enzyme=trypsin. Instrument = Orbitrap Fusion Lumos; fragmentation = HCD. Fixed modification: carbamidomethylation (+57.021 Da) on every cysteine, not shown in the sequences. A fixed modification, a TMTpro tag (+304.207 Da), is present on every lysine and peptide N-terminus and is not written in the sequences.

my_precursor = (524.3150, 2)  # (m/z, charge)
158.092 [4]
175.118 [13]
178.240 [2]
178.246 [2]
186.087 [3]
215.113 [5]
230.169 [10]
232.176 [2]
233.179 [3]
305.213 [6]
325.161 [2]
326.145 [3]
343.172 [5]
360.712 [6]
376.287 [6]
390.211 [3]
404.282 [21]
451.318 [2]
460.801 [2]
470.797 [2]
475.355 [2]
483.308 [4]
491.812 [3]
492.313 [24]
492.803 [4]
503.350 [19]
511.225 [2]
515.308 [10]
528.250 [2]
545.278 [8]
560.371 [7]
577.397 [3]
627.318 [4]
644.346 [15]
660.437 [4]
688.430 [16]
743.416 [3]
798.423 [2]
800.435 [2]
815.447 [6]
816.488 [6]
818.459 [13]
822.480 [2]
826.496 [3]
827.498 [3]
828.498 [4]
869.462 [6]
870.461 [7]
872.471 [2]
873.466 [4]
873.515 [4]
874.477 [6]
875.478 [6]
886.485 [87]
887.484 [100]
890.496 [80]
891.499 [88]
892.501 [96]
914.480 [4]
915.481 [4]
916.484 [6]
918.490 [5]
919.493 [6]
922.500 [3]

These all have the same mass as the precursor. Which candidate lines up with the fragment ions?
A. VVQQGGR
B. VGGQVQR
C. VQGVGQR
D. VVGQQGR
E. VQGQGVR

D, sequence VVGQQGR.

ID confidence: firm, 99%
Matched peaks: 158.092 -> y1-NH3, 175.118 -> y1, 215.113 -> y2-NH3, 305.213 -> intact tag, 343.172 -> y3-NH3, 376.287 -> a1, 404.282 -> b1, 475.355 -> a2, 503.350 -> b2, 515.308 -> precursor-H2O^2, 528.250 -> y5-NH3, 545.278 -> y5, 560.371 -> b3, 627.318 -> y6-NH3, 644.346 -> y6, 660.437 -> a4, 688.430 -> b4, 816.488 -> b5, 873.515 -> b6